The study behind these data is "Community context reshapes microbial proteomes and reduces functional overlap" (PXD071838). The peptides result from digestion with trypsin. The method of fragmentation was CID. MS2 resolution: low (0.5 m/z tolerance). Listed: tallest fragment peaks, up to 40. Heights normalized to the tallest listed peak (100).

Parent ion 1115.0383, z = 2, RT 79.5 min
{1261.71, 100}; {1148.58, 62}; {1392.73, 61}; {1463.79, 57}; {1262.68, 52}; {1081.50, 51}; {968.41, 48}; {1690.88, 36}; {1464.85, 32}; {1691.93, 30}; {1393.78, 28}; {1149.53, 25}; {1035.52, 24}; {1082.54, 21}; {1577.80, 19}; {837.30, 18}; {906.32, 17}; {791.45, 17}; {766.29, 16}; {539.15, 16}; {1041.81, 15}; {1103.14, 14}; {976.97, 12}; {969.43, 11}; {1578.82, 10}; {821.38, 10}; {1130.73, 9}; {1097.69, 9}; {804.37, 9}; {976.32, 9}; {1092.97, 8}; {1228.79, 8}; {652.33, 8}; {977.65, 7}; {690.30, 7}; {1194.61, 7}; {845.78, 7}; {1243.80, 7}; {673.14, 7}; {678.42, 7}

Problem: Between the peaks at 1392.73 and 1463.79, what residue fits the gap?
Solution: The residue mass of alanine (A) is 71.04, which matches the gap of 71.06.

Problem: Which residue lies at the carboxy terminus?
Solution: Glutamate, E.

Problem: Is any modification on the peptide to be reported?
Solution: No, there is none to report.

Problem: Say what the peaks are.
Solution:
539.15 → y4
652.33 → y5
766.29 → y6
837.30 → y7
968.41 → y8
1081.50 → y9
1194.61 → y10
678.42 → b6
791.45 → b7
906.32 → b8
1035.52 → b9
1148.58 → b10
1261.71 → b11
1392.73 → b12
1463.79 → b13
1577.80 → b14
1690.88 → b15
976.97 → b17++
1041.81 → b18++
1130.73 → b10-H2O
1243.80 → b11-H2O
969.43 → y8 isotope
1082.54 → y9 isotope
1149.53 → b10 isotope
1262.68 → b11 isotope
1393.78 → b12 isotope
1464.85 → b13 isotope
1578.82 → b14 isotope
1691.93 → b15 isotope

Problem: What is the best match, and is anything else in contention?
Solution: LKDGTYIDEIIMANIFDEE
Confidence: high
Alternative assignments: none

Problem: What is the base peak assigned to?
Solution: The identity of the m/z 1261.71 peak is b11: the first 11 residues (LKDGTYIDEII), charge 1+.